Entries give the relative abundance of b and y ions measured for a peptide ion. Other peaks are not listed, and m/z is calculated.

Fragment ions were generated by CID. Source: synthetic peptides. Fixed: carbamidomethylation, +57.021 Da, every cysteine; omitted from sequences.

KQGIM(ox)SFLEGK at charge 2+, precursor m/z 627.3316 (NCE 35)
204.1343 <323> y2
257.1608 <60> b2
287.6545 <12> b5^2
297.1683 <27> y5^2
314.1823 <15> b3
331.1705 <51> b6^2
333.1768 <163> y3
404.7047 <11> b7^2
414.2020 <37> y7^2
427.2664 <81> b4
446.2609 <196> y4
461.2468 <34> b8^2
470.7440 <64> y8^2
499.2548 <84> y9^2
525.7681 <44> b9^2
554.2788 <999> b10^2
563.2841 <828> y10^2
574.3018 <130> b5
593.3293 <150> y5
661.3338 <30> b6
680.3614 <454> y6
808.4022 <106> b7
827.3968 <261> y7
921.4863 <242> b8
940.4808 <69> y8
997.5023 <697> y9
1050.5288 <629> b9
1107.5503 <166> b10
1125.5609 <461> y10

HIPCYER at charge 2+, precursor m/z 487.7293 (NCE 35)
175.1190 <9> y1
251.1503 <612> b2
304.1616 <1> y2
314.1314 <1> y4^2
336.1521 <1> b5^2
348.2030 <1> b3
362.6578 <17> y5^2
400.6734 <1> b6^2
419.1998 <38> y6^2
467.2249 <4> y3
508.2337 <1> b4
627.2555 <5> y4
671.2970 <2> b5
724.3083 <999> y5
800.3396 <13> b6
837.3923 <46> y6

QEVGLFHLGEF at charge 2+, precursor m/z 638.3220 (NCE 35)
258.1085 <106> b2
295.1288 <42> y2
352.1503 <47> y3
357.1768 <121> b3
375.1845 <7> y6^2
406.2085 <9> b7^2
414.1983 <36> b4
431.7265 <22> y7^2
460.2372 <110> y8^2
465.2344 <138> y4
491.2613 <77> b9^2
509.7715 <838> y9^2
527.2824 <126> b5
555.7825 <796> b10^2
574.2928 <132> y10^2
602.2933 <445> y5
674.3508 <31> b6
749.3617 <999> y6
811.4097 <57> b7
862.4457 <130> y7
919.4672 <486> y8
924.4938 <59> b8
981.5153 <57> b9
1018.5356 <252> y9
1110.5579 <116> b10
1147.5782 <21> y10

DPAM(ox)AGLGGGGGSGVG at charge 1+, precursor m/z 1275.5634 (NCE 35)
376.1827 <1> y5
431.1595 <4> b4
433.2041 <3> y6
490.2256 <4> y7
502.1966 <11> b5
547.2471 <14> y8
559.2181 <23> b6
604.2686 <68> y9
672.3021 <212> b7
717.3526 <50> y10
729.3236 <123> b8
774.3741 <164> y11
786.3451 <100> b9
843.3665 <92> b10
845.4112 <149> y12
900.3880 <101> b11
957.4095 <117> b12
992.4466 <120> y13
1044.4415 <243> b13
1063.4836 <113> y14
1101.4629 <124> b14
1160.5365 <78> y15
1200.5314 <999> b15

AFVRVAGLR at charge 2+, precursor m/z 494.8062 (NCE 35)
175.1190 <431> y1
219.1128 <344> b2
258.1686 <6> y5^2
287.1790 <5> b5^2
288.2030 <34> y2
318.1812 <71> b3
336.2192 <71> y6^2
345.2245 <206> y3
351.2083 <7> b7^2
385.7534 <210> y7^2
407.7503 <17> b8^2
416.2616 <446> y4
459.2876 <88> y8^2
474.2823 <334> b4
515.3300 <669> y5
573.3508 <88> b5
644.3879 <280> b6
671.4311 <23> y6
701.4093 <288> b7
770.4995 <22> y7
814.4934 <999> b8
917.5679 <5> y8

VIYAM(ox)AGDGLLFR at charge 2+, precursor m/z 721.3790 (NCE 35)
213.1598 <15> b2
322.1874 <183> y2
376.2231 <77> b3
389.2163 <2> y7^2
435.2714 <274> y3
447.2602 <51> b4
498.2526 <34> y9^2
533.7711 <31> y10^2
548.3555 <48> y4
594.2956 <113> b5
605.3770 <205> y5
615.3028 <999> y11^2
665.3327 <176> b6
671.8448 <41> y12^2
777.4254 <366> y7
837.3811 <100> b8
848.4625 <338> y8
894.4026 <34> b9
995.4979 <300> y9
1007.4866 <210> b10
1066.5350 <223> y10
1120.5707 <166> b11
1229.5983 <245> y11
1267.6392 <96> b12

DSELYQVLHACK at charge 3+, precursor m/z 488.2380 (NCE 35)
147.1128 <43> y1
154.0754 <1> y2^2
203.0663 <147> b2
258.1234 <74> y4^2
332.1089 <136> b3
364.1996 <103> y6^2
378.1806 <53> y3
428.2289 <284> y7^2
445.1929 <194> b4
509.7606 <999> y8^2
515.2395 <47> y4
543.2667 <59> b9^2
566.3026 <957> y9^2
608.2562 <126> b5
628.3235 <33> y5
630.8239 <718> y10^2
674.3399 <231> y11^2
727.3920 <27> y6
736.3148 <16> b6
835.3832 <12> b7
855.4506 <4> y7
948.4673 <5> b8
1018.5139 <2> y8

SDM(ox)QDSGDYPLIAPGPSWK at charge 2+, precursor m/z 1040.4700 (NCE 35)
333.1921 <13> y2
350.1017 <2> b3
420.2242 <1> y3
478.1602 <10> b4
517.2769 <37> y4
574.2984 <39> y5
593.1872 <26> b5
671.3511 <932> y6
672.3533 <411> y12^2
680.2192 <21> b6
737.2407 <16> b7
742.3882 <999> y7
744.3801 <115> y14^2
852.2676 <79> b8
855.4723 <74> y8
939.4406 <24> y17^2
968.5564 <14> y9
1015.3309 <222> b9
1065.6091 <332> y10
1112.3837 <10> b10
1225.4678 <62> b11
1228.6725 <143> y11
1338.5519 <517> b12
1343.6995 <18> y12
1400.7208 <33> y13
1409.5890 <482> b13
1487.7529 <37> y14
1506.6417 <5> b14
1563.6632 <7> b15
1602.7799 <21> y15
1730.8384 <8> y16
1747.7479 <3> b17
1933.8273 <10> b18